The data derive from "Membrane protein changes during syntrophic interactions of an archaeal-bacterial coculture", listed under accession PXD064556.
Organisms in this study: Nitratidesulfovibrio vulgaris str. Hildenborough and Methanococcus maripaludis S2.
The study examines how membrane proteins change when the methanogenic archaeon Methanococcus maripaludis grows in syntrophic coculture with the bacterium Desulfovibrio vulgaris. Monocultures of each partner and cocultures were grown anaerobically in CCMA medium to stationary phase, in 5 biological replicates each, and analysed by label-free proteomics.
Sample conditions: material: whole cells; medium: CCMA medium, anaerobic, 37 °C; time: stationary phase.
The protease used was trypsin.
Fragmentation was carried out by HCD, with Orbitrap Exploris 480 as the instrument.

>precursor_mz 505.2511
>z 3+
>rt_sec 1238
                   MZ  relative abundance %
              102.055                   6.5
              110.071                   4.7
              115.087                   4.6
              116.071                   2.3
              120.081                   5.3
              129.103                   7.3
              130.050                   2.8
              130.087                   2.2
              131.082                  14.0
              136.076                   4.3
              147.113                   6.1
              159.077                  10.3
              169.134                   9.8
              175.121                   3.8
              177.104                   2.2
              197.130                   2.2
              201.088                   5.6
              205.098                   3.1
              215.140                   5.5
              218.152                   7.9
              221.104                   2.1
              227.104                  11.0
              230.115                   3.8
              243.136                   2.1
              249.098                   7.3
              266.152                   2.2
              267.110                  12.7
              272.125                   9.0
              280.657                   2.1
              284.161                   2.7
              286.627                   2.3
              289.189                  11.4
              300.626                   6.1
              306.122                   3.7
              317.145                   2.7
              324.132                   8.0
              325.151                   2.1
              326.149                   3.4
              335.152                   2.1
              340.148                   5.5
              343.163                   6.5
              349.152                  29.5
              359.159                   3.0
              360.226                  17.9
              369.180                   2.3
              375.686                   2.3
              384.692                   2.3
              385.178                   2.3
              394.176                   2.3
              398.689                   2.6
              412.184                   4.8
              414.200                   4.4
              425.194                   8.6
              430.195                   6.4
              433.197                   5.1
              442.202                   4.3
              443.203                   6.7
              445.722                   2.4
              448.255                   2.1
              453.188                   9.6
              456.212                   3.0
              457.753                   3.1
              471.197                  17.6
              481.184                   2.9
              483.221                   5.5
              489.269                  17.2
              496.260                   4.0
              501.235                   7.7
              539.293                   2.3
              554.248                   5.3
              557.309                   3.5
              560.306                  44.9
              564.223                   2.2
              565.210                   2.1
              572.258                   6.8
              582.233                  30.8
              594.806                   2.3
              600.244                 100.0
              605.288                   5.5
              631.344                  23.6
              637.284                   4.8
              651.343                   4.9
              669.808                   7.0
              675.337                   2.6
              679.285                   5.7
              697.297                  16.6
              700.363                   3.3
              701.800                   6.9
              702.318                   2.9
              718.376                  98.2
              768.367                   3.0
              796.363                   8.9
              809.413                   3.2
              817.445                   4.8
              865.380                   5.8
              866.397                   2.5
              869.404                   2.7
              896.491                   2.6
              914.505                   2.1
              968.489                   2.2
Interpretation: EHGFEPVSAAEAAAK (prob. 99%)
Formula: C66H100N18O23 | Calculated monoisotopic mass: 1512.7209 Da | Error: +7.0 ppm | Intensity explained: 79% | Source protein: Ketol-acid reductoisomerase (NADP(+)) (ilvC, Q72CA6) | Residues: 58-72 | Measured neutral mass: 1512.731 Da | Order not fixed by the main ion series: E1-H2
Peak identities:
102.06,a1
110.07,imm(H)
120.08,imm(F)
129.10,y1-H2O
130.09,y1-NH3
131.08,internal SA-CO
147.11,y1
159.08,internal SA
169.13,internal PV-CO
177.10,internal GF-CO
197.13,internal PV
201.09,internal AE
205.10,internal GF
218.15,y2
227.10,internal EP
230.12,internal SAA
249.10,b2-H2O
266.15,internal PVS-H2O
267.11,b2
272.13,internal AAE
280.66,y6(2+)
284.16,internal PVS
289.19,y3
300.63,b5(2+)
306.12,b3-H2O
324.13,b3
340.15,b6-H2O(2+)
343.16,internal AAEA
349.15,b6(2+)
359.16,internal SAAE
360.23,y4
398.69,b7(2+)
433.20,b8-H2O(2+)
442.20,b8(2+)
443.20,a4
453.19,b4-H2O
457.75,y10(2+)
471.20,b4
489.27,y5
560.31,y6
582.23,b5-H2O
600.24,b5
631.34,y7
679.29,b6-H2O
697.30,b6
700.36,y8-H2O
718.38,y8
768.37,a7
796.36,b7
817.45,y9
865.38,b8-H2O
896.49,y10-H2O
914.51,y10